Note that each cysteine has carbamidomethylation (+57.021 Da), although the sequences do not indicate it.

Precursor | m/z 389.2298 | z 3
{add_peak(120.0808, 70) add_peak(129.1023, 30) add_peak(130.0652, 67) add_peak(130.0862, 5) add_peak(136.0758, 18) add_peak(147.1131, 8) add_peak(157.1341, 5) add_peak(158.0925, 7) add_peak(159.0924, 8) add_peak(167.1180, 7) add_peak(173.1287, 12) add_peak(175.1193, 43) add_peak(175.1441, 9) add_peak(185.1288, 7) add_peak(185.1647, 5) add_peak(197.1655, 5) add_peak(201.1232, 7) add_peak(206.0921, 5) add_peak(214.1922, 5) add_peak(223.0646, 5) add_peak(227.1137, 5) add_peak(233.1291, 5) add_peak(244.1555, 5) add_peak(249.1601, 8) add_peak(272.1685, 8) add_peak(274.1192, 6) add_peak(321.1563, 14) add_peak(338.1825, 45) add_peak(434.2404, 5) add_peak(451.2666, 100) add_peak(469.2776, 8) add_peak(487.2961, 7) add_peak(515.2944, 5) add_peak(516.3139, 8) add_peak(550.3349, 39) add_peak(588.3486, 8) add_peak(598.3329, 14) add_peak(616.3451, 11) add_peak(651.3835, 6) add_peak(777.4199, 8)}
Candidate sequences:
- KISWTVLYR, 99%
Modifications: none
Monoisotopic mass: 1164.6655 Da
Error: +1.7 ppm
Intensity explained: 55%
Observed mass: 1164.668 Da
Residues whose order the peaks leave open: K1-W4
Peak assignments: 175.1193 y1 +R | 338.1825 y2 +Y | 451.2666 y3 +L | 550.3349 y4 +V | 651.3835 y5 +T | 515.2944 b4 | 616.3451 b5 +T | 158.0925 y1-NH3 | 321.1563 y2-NH3 | 434.2404 y3-NH3 | 598.3329 b5-H2O | 214.1922 a2 | 588.3486 a5 | 173.1287 internal-IS-CO | 201.1232 internal-IS | 274.1192 internal-SW | 136.0758 Imm-Y | 159.0924 Imm-W

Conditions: Experimental condition: organism: Turritopsis sp; material: cyst; treatment: mechanical injury. Peptides were produced with trypsin as the protease. The spectra come from LTQ Orbitrap, and fragmentation was by HCD.